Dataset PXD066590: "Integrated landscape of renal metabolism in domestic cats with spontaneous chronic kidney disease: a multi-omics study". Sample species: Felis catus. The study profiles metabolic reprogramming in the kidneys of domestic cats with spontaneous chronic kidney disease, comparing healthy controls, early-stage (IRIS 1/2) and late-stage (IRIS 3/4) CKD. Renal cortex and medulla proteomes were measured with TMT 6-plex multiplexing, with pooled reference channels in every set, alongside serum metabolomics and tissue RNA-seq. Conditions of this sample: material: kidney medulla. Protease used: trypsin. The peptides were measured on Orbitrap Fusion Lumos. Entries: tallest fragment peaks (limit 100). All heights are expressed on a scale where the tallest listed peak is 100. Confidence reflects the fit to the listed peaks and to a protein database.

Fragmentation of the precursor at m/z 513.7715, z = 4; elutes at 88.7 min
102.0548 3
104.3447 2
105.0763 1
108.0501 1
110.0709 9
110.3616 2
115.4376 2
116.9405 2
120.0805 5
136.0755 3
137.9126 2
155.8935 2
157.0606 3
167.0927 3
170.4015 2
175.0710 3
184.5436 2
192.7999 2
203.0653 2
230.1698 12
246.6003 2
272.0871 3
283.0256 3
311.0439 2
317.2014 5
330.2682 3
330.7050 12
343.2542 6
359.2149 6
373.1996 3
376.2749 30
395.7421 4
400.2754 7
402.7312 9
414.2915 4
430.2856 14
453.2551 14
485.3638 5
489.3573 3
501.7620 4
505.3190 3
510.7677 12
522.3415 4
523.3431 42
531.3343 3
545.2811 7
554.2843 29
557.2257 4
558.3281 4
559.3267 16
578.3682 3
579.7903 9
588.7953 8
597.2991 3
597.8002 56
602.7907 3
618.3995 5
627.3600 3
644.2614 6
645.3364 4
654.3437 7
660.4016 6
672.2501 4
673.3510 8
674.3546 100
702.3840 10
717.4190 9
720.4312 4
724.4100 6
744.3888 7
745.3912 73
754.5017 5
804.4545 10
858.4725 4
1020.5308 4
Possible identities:
- [TMT6plex]-SLEDALSSDTSGHFK[TMT6plex] [0.99]
Theoretical neutral mass: 2051.0577 Da
Intensity explained: 76%
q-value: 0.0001
Source protein: Annexin (ANXA6, A0ABI7Y8N5)
Organism: Felis catus
Measured neutral mass: 2051.057 Da
Order not fixed by the main ion series: none
Fragment annotation:
376.2749 → y1
523.3431 → y2
660.4016 → y3
330.7050 → y3²⁺
717.4190 → y4
359.2149 → y4²⁺
804.4545 → y5
402.7312 → y5²⁺
453.2551 → y6²⁺
1020.5308 → y7
510.7677 → y7²⁺
554.2843 → y8²⁺
597.8002 → y9²⁺
654.3437 → y10²⁺
317.2014 → b1
430.2856 → b2
559.3267 → b3
674.3546 → b4
745.3912 → b5
858.4725 → b6
501.7620 → y7-H2O²⁺
545.2811 → y8-H2O²⁺
588.7953 → y9-H2O²⁺
645.3364 → y10-H2O²⁺
531.3343 → a3
157.0606 → int SS-H2O
175.0710 → int SS
203.0653 → int SD
102.0548 → imm E
110.0709 → imm H
120.0805 → imm F
230.1698 → cleaved tag